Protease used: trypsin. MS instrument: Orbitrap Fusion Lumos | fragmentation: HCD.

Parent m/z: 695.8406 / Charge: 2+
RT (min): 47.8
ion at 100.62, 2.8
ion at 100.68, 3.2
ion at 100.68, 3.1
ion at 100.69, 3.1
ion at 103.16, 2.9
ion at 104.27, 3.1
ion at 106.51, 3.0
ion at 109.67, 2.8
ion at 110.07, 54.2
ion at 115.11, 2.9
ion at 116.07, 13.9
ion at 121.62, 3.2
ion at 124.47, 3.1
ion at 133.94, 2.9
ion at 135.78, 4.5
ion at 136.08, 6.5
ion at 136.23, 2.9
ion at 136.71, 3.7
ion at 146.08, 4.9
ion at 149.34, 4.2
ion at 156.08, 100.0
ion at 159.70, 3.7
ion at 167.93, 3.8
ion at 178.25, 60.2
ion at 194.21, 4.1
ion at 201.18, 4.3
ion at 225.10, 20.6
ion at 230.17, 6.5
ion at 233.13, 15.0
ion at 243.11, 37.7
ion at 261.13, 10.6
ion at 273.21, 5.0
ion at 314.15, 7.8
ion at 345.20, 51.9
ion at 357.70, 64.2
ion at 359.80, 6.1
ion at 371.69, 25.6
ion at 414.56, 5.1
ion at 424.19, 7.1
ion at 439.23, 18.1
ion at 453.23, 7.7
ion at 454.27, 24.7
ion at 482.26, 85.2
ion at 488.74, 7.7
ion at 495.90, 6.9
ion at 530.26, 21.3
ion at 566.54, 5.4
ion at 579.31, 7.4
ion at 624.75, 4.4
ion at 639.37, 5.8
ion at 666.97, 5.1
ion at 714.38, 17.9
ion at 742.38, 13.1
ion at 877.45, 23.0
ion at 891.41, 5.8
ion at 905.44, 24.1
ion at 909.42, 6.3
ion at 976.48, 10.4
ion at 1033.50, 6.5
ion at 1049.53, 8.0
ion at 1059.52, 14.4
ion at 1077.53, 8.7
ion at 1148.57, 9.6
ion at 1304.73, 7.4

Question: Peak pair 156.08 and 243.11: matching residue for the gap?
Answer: The two peaks differ by 87.03; this matches serine (S), residue mass 87.03.

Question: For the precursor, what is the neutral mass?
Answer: The neutral mass is 1389.667 Da, from (m/z − 1.00728) × 2.

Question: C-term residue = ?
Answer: H (histidine).

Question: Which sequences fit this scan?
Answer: [TMT6plex]-DHPYYATASH, firm, 99%

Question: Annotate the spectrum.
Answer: 110.07 imm(H), 136.08 imm(Y), 156.08 y1, 225.10 y2-H2O, 230.17 whole tag, 233.13 int(PY-CO), 243.11 y2, 261.13 int(PY), 314.15 y3, 345.20 b1, 424.19 int(PYY), 453.23 b5²⁺, 454.27 a2, 482.26 b2, 488.74 b6²⁺, 530.26 b7-H2O²⁺, 579.31 b3, 714.38 a4, 742.38 b4, 877.45 a5, 891.41 y8-H2O, 905.44 b5, 909.42 y8, 976.48 b6, 1049.53 a7, 1059.52 b7-H2O, 1077.53 b7, 1148.57 b8

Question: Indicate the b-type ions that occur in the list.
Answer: b1, b2, b3, b4, b5, b6, b7 and b8.

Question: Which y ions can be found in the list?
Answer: y1, y2, y3 and y8.

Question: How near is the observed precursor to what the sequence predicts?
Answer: theoretical_mz=695.8331; error=+10.8 ppm.

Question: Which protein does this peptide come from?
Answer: Phosphoribulokinase/uridine kinase (Dhaf_3054, B8G016), residues 422 to 431.